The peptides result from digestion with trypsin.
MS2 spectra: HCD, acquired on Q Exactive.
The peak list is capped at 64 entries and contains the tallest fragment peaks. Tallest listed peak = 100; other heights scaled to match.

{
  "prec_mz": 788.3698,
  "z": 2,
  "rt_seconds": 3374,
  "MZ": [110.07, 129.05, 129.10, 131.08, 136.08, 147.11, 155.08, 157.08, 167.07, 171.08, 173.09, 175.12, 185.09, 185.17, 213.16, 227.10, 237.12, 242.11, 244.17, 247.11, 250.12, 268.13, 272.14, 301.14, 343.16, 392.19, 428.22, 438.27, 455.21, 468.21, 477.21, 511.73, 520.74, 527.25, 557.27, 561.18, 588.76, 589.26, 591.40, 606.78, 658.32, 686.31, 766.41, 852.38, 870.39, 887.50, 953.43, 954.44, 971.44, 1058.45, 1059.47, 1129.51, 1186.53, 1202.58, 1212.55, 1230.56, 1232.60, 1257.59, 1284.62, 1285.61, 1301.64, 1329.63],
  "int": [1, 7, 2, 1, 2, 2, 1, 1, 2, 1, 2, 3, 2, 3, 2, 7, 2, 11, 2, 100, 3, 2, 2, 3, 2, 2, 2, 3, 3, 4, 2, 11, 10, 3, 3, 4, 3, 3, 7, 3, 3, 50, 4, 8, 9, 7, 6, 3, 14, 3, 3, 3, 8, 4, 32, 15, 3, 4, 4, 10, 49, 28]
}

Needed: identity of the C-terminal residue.
M, that is, methionine.

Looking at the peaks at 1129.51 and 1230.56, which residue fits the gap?
The observed gap, 101.05, agrees with the residue mass of threonine (T), 101.05.

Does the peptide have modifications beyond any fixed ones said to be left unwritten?
No, none.

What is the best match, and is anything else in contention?
#1 RAAEEEPSTSATVPM, almost certain

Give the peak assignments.
y2 247.11, b6 686.31, a13 1301.64, b12-H2O 1212.55, b13 1329.63, b12 1230.56, b9 971.44, b10-H2O(2+) 520.74, b8 870.39, b8-H2O 852.38, internal-EP 227.10, b9-H2O 953.43, a6 658.32, b11 1129.51, b12-H2O(2+) 606.78, b5 557.27, b4 428.22, b9-H2O(2+) 477.21, internal-AT 173.09, b7(2+) 392.19, internal-PS 185.09, internal-AT-H2O 155.08

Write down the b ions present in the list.
b4, b5, b6, b7, b8, b9, b11, b12 and b13.